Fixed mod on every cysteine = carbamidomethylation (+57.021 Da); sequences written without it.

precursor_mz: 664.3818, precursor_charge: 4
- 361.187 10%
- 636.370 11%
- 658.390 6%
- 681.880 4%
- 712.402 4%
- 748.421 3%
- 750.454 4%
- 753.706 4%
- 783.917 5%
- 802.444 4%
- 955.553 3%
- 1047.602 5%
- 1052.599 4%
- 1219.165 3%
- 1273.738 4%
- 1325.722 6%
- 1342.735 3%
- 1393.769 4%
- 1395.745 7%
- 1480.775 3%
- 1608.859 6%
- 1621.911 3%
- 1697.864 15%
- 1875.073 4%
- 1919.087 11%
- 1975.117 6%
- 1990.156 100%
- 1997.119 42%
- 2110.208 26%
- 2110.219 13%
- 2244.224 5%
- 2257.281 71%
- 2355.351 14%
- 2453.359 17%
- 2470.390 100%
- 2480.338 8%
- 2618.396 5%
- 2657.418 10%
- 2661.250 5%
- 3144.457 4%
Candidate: AINVFISANRLIHQTNLILQTFK
Chance of being right: 0.90
Modified residues: none
Mass error: -3.3 ppm
Backbone bonds with an ion: 7 of 22
Protein match: Programmed cell death protein 10 (Pdcd10, Q8VE70)
Protein positions: 187-209
Measured neutral mass: 2653.498 Da
Fragment matches: 636.37 [y5]; 1342.74 [y11]; 955.55 [y16^2]; 1997.12 [y17]; 2110.21 [y18]; 2257.28 [y19]; 2470.39 [y21]; 658.39 [b6]; 1325.72 [y11-17]; 2453.36 [y21-17]; 361.19 [int. NVF]

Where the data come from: Sample: Mus musculus. The proteins were cleaved with trypsin. Measurements were performed with timsTOF Pro as the instrument. Multiply charged fragments may be listed at their singly charged m/z, since the data were charge-deconvoluted.